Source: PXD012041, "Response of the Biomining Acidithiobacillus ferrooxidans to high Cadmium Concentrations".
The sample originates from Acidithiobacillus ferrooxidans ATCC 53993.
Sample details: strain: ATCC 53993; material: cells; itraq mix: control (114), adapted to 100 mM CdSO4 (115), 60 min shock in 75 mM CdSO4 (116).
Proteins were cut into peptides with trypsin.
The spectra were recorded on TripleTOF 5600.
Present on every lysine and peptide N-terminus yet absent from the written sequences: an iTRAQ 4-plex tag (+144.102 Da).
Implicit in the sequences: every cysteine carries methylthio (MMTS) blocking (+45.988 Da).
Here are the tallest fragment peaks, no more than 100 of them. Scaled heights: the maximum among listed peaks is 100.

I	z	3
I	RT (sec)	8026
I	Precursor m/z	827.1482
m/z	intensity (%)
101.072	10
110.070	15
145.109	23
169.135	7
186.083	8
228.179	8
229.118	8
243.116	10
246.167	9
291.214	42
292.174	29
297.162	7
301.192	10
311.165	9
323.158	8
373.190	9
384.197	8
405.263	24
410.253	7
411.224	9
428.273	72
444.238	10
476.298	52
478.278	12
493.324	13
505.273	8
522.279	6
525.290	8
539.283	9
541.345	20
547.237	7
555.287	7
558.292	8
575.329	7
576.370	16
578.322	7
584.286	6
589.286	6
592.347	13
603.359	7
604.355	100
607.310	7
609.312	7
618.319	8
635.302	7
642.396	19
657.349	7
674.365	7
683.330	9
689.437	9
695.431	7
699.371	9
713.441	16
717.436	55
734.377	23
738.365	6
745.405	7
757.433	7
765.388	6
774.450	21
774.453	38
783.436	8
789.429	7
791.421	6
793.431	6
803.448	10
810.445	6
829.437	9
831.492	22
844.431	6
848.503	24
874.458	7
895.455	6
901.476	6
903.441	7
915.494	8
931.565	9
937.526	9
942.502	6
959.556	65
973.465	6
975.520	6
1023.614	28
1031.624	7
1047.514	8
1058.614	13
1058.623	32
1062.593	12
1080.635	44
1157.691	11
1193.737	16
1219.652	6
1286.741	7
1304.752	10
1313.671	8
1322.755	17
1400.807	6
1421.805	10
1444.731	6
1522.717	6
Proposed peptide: FIAQLGGQVVELGPVNATIHK - 99%
Error: +1.0 ppm; Intensity explained: 54%; Bond coverage: 17 of 20; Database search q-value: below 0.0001; Measured neutral mass: 2478.423 Da
Marked peaks:
y_1	291.214
y_2	428.273
y_4	642.396
y_5	713.441
y_8	1023.614
y_9	1080.635
y_11	1322.755
y_12	1421.805
b_1	292.174
b_2	405.263
b_3	476.298
b_4	604.355
b_5	717.436
b_6	774.453
b_7	831.492
b_8	959.556
b_9	1058.614
b_10	1157.691
b_11	1286.741
y_5-H2O	695.431
y_6-NH3	810.445
y_11-H2O	1304.752
b_6-NH3	757.433
b_8-NH3	942.502
internal-VE	229.118
Q immonium	101.072
H immonium	110.070
whole tag	145.109